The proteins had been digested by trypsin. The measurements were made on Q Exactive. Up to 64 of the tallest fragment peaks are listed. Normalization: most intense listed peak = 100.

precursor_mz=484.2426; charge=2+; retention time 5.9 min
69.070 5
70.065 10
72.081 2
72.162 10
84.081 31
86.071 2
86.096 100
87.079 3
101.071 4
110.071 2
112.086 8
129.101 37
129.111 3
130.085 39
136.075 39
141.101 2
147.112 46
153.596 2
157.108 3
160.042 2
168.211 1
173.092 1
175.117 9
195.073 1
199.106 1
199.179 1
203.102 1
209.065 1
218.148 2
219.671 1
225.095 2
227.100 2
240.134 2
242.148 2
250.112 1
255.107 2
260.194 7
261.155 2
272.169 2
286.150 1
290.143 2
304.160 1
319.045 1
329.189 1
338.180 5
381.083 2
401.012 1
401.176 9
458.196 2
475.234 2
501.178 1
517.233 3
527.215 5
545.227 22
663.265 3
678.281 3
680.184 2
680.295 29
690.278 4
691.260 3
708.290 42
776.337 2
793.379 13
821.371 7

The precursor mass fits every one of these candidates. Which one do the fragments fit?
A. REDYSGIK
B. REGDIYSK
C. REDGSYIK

Final answer: C, REDGSYIK. Totals of matched b and y ions: 6 for A, 4 for B and 8 for C.

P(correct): 0.99
Assigned peaks: immonium K-NH3 at 84.081, immonium L/I at 86.096, immonium R-NH3 at 112.086, y1-H2O at 129.101, a1 at 129.111, y1-NH3 at 130.085, immonium Y at 136.075, y1 at 147.112, y2 at 260.194, b2 at 286.150, b3 at 401.176, b4 at 458.196, p-H2O(2+) at 475.234, a5 at 517.233, b5-H2O at 527.215, b5 at 545.227, a6 at 680.295, b6-H2O at 690.278, b6-NH3 at 691.260, b6 at 708.290, a7 at 793.379, b7 at 821.371